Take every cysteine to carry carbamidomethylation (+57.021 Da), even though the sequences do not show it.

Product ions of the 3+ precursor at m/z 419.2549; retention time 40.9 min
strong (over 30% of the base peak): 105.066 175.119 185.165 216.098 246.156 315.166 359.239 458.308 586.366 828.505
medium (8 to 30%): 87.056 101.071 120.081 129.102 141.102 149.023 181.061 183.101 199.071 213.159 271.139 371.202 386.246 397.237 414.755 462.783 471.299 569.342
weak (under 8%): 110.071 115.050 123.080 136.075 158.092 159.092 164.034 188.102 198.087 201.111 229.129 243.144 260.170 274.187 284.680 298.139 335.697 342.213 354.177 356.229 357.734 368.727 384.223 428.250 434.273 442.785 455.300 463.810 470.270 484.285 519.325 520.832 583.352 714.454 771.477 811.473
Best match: SQVIK[GG]QVLAR
Confidence: 99%
Modifications: a diglycine remnant of ubiquitin on K5 | Molecular formula: C54H98N18O16 | Monoisotopic mass: 1254.7408 Da | Mass error: +1.6 ppm | Explained intensity: 68% | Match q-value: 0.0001 | From protein: Aldehyde dehydrogenase family 3 member B1 (Aldh3b1, Q80VQ0) | Taxon: Mus musculus | Precursor neutral mass: 1254.743 Da | Stretches of unproven order: S1-Q2
Fragment ions:
| m/z | ion |
|---|---|
| 101.071 | immonium Q |
| 158.092 | y(1)-NH3 |
| 175.119 | y(1) |
| 185.165 | internal VI-CO |
| 188.102 | a(2) |
| 198.087 | b(2)-H2O |
| 199.071 | b(2)-NH3 |
| 213.159 | internal VI |
| 216.098 | b(2) |
| 229.129 | y(2)-NH3 |
| 246.156 | y(2) |
| 298.139 | b(3)-NH3 |
| 315.166 | b(3) |
| 335.697 | b(5)^2+ |
| 342.213 | y(3)-NH3 |
| 356.229 | internal IK[GG] |
| 359.239 | y(3) |
| 371.202 | internal K[GG]Q |
| 414.755 | y(6)^2+ |
| 428.250 | b(4) |
| 455.300 | internal VIK[GG] |
| 458.308 | y(4) |
| 462.783 | y(7)-NH3^2+ |
| 470.270 | internal K[GG]QV |
| 471.299 | y(7)^2+ |
| 484.285 | internal IK[GG]Q |
| 520.832 | y(8)^2+ |
| 569.342 | y(5)-NH3 |
| 583.352 | internal QVIK[GG] |
| 586.366 | y(5) |
| 811.473 | y(6)-NH3 |
| 828.505 | y(6) |

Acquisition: Sample source (organism): Mus musculus. The digestion used trypsin. The instrument in this experiment was Q Exactive; ions were fragmented by HCD.